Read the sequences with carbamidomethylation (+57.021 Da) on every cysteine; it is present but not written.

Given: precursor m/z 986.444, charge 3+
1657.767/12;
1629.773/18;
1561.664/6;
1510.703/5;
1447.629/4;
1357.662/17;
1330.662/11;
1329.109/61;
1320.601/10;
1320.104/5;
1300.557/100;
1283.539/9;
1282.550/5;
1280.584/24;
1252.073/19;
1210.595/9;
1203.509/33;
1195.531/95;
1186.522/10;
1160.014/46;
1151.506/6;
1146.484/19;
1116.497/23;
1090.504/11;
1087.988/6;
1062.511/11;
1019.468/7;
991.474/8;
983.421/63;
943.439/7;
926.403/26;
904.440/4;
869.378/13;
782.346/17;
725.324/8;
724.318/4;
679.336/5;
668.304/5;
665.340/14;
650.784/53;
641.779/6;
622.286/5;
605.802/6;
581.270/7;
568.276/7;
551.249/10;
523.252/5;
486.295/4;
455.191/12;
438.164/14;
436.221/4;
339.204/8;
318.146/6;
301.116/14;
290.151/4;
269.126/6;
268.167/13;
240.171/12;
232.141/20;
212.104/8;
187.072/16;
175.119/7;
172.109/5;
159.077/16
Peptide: DANPGIASGGGR(+14.02)GSGGAGGFPGYGGSGGSGYEGR 75%
Observed mass: 2956.310 Da
Matched peaks: 1300.56 = y14, 1195.53 = y28(2+), 983.42 = y11, 1329.11 = y31(2+), 650.78 = y14(2+), 1160.01 = y27(2+), 1203.51 = y13, 926.40 = y10, 1280.58 = y30(2+), 1116.50 = y26(2+), 232.14 = y2, 1146.48 = y12, 1252.07 = y29(2+), 1629.77 = a20, 782.35 = y8, 159.08 = a2, 187.07 = b2, 301.12 = b3, 438.16 = b5-NH3, 869.38 = y9, 268.17 = int(PGI), 455.19 = b5, 1657.77 = b20, 551.25 = b6-NH3, 1320.60 = y31-NH3(2+), 1186.52 = y28-H2O(2+), 1283.54 = y14-NH3, 725.32 = y7, 212.10 = int(NP), 339.20 = int(PGIA), 568.28 = b6, 581.27 = y5, 175.12 = y1, 1087.99 = y25(2+), 641.78 = y14-H2O(2+), 1561.66 = y17, 269.13 = int(NPG), 1151.51 = y27-NH3(2+), 318.15 = int(PGY), 668.30 = y6, 1282.55 = y14-H2O, 622.29 = b7-NH3, 1320.10 = y31-H2O(2+), 1510.70 = b19, 724.32 = y15(2+), 1447.63 = y15

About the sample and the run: This one is from Arabidopsis thaliana. Conditions of this sample: material: whole seedlings; time: 11 days old. Proteins were subjected to digestion with trypsin. Acquired on Orbitrap Fusion Lumos with HCD.